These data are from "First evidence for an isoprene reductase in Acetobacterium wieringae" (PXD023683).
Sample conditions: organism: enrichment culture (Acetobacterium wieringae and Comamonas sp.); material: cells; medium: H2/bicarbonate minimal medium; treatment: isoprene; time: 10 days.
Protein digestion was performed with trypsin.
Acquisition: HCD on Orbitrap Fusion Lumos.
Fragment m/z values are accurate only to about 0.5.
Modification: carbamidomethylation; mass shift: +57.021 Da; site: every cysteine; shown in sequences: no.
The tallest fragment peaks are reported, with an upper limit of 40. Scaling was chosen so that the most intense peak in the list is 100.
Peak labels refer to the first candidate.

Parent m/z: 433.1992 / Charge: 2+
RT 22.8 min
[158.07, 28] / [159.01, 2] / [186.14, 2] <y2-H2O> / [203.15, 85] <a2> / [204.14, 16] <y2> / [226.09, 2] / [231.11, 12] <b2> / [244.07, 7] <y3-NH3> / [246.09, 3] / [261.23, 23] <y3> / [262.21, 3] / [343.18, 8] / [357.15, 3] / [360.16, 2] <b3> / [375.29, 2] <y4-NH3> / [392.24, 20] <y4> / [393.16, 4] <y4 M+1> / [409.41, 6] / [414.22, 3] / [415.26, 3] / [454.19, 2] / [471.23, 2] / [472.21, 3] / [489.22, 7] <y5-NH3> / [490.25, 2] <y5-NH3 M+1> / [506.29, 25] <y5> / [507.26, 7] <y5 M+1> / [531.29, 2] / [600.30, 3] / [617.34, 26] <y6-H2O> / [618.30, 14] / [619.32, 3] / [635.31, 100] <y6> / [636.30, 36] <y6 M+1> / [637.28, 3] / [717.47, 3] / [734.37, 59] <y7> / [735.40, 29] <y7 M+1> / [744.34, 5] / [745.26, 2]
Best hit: MVENMGGK (confidence 0.99)
Precursor mass error: +0.6 ppm